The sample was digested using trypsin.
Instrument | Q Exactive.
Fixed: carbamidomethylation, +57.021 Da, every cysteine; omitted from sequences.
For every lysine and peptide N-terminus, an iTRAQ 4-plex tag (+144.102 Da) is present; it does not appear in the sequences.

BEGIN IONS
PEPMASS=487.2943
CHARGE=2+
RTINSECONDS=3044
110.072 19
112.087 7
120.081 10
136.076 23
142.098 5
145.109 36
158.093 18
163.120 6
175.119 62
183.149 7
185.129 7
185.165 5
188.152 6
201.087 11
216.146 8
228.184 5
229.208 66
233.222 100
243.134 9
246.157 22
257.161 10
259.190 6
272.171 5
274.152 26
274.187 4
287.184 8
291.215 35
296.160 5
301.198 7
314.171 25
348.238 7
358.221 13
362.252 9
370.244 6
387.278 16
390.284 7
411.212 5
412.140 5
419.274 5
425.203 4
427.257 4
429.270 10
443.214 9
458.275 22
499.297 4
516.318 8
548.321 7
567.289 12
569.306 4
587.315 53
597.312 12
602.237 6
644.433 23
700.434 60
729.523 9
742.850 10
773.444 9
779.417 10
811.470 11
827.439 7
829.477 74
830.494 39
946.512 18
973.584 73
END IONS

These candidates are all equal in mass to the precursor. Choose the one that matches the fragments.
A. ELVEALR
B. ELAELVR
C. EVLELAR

B
The b and y ions that match come to 3 for A, 8 for B and 4 for C.

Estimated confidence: very strong
Identified fragments: precursor (973.584), y1 (175.119), y6 (700.434), b4 (587.315), intact tag (145.109), b1 (274.152), LAE internal (314.171), b3 (458.275), a1 (246.157), y1-NH3 (158.093), y3 (387.278), y2-NH3 (257.161), y4 (516.318), R-NH3 immonium (112.087), y3-NH3 (370.244), LAE-H2O internal (296.160), y2 (274.187), LAEL internal (427.257), b4-H2O (569.306)